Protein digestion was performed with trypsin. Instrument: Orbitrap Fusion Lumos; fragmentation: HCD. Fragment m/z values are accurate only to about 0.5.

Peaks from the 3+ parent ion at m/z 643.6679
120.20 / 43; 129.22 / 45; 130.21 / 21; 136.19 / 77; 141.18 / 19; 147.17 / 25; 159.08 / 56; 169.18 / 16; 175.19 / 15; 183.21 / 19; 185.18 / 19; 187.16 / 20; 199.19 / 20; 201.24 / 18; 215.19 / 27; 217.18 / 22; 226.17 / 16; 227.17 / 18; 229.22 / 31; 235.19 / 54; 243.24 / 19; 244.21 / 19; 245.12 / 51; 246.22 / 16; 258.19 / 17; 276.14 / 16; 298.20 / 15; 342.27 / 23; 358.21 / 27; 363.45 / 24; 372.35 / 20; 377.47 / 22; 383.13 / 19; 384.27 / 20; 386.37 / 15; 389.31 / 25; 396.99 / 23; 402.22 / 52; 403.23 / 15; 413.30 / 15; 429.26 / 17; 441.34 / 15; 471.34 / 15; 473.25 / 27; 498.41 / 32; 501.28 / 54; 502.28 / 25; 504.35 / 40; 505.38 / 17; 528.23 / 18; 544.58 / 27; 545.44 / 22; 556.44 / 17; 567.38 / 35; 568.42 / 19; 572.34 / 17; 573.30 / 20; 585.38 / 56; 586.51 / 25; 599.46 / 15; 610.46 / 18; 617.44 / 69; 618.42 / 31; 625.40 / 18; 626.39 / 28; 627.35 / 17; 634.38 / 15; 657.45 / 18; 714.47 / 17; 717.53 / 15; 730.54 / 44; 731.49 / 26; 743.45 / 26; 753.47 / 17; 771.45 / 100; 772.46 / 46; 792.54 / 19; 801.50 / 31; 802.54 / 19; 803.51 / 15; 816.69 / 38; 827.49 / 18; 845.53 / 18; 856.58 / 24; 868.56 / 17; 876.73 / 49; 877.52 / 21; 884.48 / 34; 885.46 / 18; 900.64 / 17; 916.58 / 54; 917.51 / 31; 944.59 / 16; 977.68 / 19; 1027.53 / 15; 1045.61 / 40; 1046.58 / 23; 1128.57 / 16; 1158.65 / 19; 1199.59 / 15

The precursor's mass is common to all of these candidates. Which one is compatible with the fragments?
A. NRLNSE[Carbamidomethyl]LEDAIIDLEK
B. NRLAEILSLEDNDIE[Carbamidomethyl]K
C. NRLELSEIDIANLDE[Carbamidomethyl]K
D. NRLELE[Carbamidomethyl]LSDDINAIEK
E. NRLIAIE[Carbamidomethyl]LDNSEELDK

A fits best. b and y ion matches: 20 for A, 5 for B, 6 for C, 11 for D and 5 for E.

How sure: strong
Matched peaks:
  129.22 y1-H2O
  136.19 b2++
  147.17 y1
  243.24 a2
  258.19 y2-H2O
  276.14 y2
  384.27 b3
  386.37 b6++
  389.31 y3
  498.41 b4
  504.35 y4
  505.38 y4 isotope
  567.38 b5-H2O
  585.38 b5
  586.51 b5 isotope
  599.46 y5-H2O
  617.44 y5
  618.42 y5 isotope
  730.54 y6
  731.49 y6 isotope
  743.45 a6
  753.47 b6-H2O
  771.45 b6
  772.46 b6 isotope
  801.50 y7
  802.54 y7 isotope
  827.49 b14++
  856.58 a7
  884.48 b7
  885.46 b7 isotope
  916.58 y8
  917.51 y8 isotope
  1045.61 y9
  1046.58 y9 isotope
  1128.57 b9
  1158.65 y10
  1199.59 b10